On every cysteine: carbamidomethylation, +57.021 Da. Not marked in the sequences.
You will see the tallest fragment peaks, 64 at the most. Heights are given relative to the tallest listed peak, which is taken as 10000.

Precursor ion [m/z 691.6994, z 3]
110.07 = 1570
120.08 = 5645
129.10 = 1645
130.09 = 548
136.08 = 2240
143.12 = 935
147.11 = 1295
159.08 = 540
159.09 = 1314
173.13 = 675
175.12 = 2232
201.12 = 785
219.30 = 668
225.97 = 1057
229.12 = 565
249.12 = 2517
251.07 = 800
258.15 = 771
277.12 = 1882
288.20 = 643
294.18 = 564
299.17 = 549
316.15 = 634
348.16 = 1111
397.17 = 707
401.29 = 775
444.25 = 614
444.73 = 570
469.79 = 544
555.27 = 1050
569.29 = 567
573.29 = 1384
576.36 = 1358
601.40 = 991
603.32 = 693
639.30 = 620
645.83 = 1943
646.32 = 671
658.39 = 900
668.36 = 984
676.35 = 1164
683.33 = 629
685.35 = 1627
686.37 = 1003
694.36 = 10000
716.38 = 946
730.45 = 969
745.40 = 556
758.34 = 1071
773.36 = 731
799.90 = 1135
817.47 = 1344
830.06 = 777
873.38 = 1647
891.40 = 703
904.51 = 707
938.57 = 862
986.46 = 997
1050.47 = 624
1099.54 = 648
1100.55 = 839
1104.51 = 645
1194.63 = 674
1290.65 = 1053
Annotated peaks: b2 159.08 | y1 175.12 | b3 258.15 | y2 288.20 | internal-SVE 316.15 | internal-PPSD 397.17 | y3 401.29 | b5 444.25 | b6-H2O 555.27 | b6 573.29 | y5 601.40 | y12++ 645.83 | b7-H2O 668.36 | y13-H2O++ 685.35 | b7 686.37 | y13++ 694.36 | y6 730.45 | y7 817.47 | y8 904.51 | y12 1290.65
Hits:
* TGVSVEIPPSDSSSETVILR | probable
PTMs: none
Elemental formula: C88H149N23O34
Explained intensity: 39%
Backbone bonds with an ion: 13 of 19
Stretches of unproven order: T1-G2, S4-V5, P9-S12, T16-V17

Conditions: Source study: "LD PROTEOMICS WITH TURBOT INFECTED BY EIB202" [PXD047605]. The sample is from Scophthalmus maximus. Sample conditions: material: liver lipid droplets; time: 48 hours post-injection; treatment: PBS injection (control). Peptides were produced with trypsin as the protease. The peptide ions were fragmented by HCD; the mass spectrometer was Q Exactive HF.